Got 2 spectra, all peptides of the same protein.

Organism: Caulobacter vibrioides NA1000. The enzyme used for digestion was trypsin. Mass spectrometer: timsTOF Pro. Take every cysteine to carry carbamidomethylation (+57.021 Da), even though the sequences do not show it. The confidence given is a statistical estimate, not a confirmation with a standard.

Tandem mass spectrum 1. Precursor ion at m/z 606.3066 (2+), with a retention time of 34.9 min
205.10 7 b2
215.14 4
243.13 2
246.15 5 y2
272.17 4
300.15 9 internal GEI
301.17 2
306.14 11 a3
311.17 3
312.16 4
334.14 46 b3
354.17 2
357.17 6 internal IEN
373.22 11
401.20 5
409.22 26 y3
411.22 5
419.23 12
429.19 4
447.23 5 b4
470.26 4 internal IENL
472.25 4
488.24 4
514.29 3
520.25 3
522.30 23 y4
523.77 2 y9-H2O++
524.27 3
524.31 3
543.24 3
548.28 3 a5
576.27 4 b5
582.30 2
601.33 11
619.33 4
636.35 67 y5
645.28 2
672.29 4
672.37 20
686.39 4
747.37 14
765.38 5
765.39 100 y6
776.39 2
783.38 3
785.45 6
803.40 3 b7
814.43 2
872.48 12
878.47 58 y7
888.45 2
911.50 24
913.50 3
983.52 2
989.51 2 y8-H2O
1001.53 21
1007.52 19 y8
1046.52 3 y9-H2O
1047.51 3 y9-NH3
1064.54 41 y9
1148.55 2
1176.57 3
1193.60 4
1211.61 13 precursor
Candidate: FGEIENLYAR
Confidence in the match: secure
Other possibilities: none close

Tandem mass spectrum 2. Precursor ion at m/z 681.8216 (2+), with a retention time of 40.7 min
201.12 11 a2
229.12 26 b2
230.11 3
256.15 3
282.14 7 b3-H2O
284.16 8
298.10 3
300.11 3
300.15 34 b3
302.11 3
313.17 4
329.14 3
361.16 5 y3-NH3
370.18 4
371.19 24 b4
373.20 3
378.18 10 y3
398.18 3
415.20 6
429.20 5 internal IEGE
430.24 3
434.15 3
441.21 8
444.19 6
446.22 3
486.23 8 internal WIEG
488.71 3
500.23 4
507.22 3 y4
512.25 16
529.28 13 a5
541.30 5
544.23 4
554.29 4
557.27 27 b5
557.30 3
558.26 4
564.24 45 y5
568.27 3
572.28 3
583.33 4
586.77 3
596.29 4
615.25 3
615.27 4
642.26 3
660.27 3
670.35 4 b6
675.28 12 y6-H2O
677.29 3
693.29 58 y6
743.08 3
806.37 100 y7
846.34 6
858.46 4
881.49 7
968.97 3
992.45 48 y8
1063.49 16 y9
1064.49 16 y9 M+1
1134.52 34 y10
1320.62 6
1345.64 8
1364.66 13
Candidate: DLAAWIEGECAK
Confidence in the match: secure
Other possibilities: none close

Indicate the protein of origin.
Succinyl-diaminopimelate desuccinylase (dapE, B8GYE7).

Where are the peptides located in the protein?
FGEIENLYAR (53-62), DLAAWIEGECAK (271-282).

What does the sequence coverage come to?
22 of 386 amino acid residues (6%).